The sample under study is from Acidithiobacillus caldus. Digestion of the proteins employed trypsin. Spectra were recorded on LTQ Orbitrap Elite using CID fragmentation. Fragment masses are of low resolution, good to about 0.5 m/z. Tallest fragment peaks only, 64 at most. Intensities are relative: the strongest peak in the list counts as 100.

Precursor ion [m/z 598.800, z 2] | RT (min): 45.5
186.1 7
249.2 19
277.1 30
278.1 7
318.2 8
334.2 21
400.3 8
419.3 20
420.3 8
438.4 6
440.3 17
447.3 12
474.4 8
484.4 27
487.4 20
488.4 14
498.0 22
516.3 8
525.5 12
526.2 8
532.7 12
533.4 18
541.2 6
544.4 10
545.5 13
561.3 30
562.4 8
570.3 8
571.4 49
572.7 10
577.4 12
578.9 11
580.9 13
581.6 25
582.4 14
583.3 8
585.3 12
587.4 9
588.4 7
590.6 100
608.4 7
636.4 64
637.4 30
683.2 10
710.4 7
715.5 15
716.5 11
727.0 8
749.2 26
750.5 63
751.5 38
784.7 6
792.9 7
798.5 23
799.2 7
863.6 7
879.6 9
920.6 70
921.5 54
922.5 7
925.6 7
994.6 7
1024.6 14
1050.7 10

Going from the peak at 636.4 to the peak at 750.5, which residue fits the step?
The residue matching the gap of 114.1 is asparagine (N), residue mass 114.0.

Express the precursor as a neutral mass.
1195.585 Da. Working: subtract the proton mass 1.00728 from the m/z, then multiply by 2.

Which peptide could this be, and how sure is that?
FEGLNPTGSFK
Probability: 0.90

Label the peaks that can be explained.
249.2 a2, 277.1 b2, 334.2 b3, 419.3 a4, 438.4 y4, 447.3 b4, 525.5 y10++, 544.4 b5-NH3, 561.3 b5, 562.4 b5 isotope, 636.4 y6, 637.4 y6 isotope, 750.5 y7, 751.5 y7 isotope, 798.5 b8-H2O, 863.6 y8, 920.6 y9, 1050.7 b10

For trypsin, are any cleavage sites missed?
The peptide contains none.

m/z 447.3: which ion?
m/z 447.3: b4, the first 4 residues (FEGL), charge 1+.

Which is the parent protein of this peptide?
Threonine synthase (BAE30_11230, A0A1E7YTQ0), residues 53 to 63; the same sequence is also encoded elsewhere (other genes: 1).